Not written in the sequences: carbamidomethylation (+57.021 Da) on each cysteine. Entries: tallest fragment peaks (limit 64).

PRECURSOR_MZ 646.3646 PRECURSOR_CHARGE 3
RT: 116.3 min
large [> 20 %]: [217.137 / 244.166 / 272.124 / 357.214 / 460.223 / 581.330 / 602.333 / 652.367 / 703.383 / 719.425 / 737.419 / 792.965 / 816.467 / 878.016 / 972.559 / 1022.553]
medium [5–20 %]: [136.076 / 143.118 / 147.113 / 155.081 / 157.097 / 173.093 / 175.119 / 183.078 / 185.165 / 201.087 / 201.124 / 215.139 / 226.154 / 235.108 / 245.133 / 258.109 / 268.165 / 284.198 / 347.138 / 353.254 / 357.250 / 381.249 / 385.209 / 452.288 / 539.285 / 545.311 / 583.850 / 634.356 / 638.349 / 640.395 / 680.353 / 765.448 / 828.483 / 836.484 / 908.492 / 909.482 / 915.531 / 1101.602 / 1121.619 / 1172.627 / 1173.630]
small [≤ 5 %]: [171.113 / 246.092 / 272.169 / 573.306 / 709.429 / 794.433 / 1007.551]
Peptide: VGDIPGLIAEGVITGGMIPK [very high, 99%]
Modifications: none
Chemical formula: C87H149N21O26S
Theoretical neutral mass: 1936.0703 Da
Precursor error: +0.8 ppm
Explained intensity: 71%
Protein match: Acetylglutamate kinase (argB, A0A3G8M0Z5)
Neutral mass: 1936.072 Da
Order not fixed by the main ion series: V1-G2, P5-G6, G16-M17
Peak identities: int GL-CO at 143.118, y1 at 147.113, int PG at 155.081, b2 at 157.097, int GL at 171.113, int AE-CO at 173.093, int AE-H2O at 183.078, int AE at 201.087, int IT at 215.139, int MI-CO at 217.137, y2-H2O at 226.154, y2 at 244.166, int MI at 245.133, int GGM at 246.092, int AEG at 258.109, int IPG at 268.165, b3 at 272.124, int GLI at 284.198, int TGGM at 347.138, a4 at 357.214, y3 at 357.250, int IPGL at 381.249, b4 at 385.209, int PGLIA at 452.288, b6 at 539.285, y5 at 545.311, int PGLIAE at 581.330, y6 at 602.333, b7-H2O at 634.356, b7 at 652.367, y7 at 703.383, b8 at 765.448, y8 at 816.467, b9 at 836.484, y9 at 915.531, y10 at 972.559, b11 at 1022.553, y11 at 1101.602, b12 at 1121.619, y12 at 1172.627, y12 M+1 at 1173.630

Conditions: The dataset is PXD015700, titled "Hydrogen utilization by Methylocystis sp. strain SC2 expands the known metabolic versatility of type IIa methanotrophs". The sample originates from Methylocystis hydrogenophila. The study tests whether the type IIa methanotroph Methylocystis sp. strain SC2 can use hydrogen together with methane to raise biomass and protein yield. Cultures were grown at different CH4/O2 ratios with or without added H2, and their proteomes were compared by label-free proteomics. The sample: strain: SC2; material: cells. The protease used was trypsin. The experiment used Q Exactive as its mass spectrometer.